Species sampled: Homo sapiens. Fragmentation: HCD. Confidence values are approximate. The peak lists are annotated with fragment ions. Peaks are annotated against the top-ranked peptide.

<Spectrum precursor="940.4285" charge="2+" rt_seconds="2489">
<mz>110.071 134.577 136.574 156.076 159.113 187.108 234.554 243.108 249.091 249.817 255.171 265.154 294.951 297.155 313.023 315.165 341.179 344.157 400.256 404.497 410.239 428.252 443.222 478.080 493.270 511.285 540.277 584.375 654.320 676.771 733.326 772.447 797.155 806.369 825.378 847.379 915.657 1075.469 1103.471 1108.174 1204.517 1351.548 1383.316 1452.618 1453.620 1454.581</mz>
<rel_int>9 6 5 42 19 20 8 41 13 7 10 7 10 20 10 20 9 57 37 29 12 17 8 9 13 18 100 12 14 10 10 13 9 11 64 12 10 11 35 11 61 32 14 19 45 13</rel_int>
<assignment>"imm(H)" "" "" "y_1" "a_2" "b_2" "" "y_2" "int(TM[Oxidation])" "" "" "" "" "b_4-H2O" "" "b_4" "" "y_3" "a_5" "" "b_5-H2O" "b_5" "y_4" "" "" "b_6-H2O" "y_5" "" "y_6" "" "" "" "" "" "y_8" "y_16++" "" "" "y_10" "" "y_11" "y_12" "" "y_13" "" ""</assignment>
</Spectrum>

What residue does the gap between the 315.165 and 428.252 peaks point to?
A gap of 113.087 fits leucine or isoleucine (L/I), residue mass 113.084.

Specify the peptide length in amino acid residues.
18 residues long.

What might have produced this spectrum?
- SVAGLTM[Oxidation]TYDGNNPVTSH (0.99)

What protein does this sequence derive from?
Solute carrier organic anion transporter family member 1B1 (SLCO1B1, Q9Y6L6), residues 434 to 451.

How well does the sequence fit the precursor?
The computed m/z is 940.4282; the error is therefore +0.3 ppm.

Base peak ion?
The annotation at m/z 540.277 is y_5, which stands for the last 5 residues (PVTSH), charge 1+.